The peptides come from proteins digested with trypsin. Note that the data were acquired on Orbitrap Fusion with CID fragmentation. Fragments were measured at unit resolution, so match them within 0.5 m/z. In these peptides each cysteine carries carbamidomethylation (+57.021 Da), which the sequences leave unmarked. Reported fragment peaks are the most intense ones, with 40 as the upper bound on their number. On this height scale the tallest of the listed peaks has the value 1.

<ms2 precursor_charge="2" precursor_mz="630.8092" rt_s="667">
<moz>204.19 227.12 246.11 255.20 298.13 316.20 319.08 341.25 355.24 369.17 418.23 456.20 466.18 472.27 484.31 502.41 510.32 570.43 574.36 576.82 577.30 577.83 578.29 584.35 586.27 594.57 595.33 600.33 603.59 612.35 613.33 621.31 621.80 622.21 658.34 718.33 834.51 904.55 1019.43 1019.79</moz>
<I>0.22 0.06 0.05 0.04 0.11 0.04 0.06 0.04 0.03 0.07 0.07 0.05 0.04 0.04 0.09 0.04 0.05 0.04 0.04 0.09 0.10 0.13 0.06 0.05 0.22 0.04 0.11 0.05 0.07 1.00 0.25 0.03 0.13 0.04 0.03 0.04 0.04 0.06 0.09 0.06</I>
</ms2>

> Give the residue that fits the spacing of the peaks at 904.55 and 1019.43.
The gap equals 114.88 and corresponds to aspartate (D), which has a residue mass of 115.03.

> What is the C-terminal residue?
Residue: arginine (R).

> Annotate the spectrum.
y5 = 603.59, y8 = 904.55, y9 = 1019.43, y10 2+ = 574.36, b4 = 472.27, b6 = 658.34, parent-H2O 2+ = 621.80

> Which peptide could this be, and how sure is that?
LQDDADATQKR (almost certain, 99%)

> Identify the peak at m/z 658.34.
The ion b6 gives the peak at m/z 658.34; it corresponds to the first 6 residues (LQDDAD), charge 1+.

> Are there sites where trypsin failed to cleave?
Number missed: 1, directly after K10.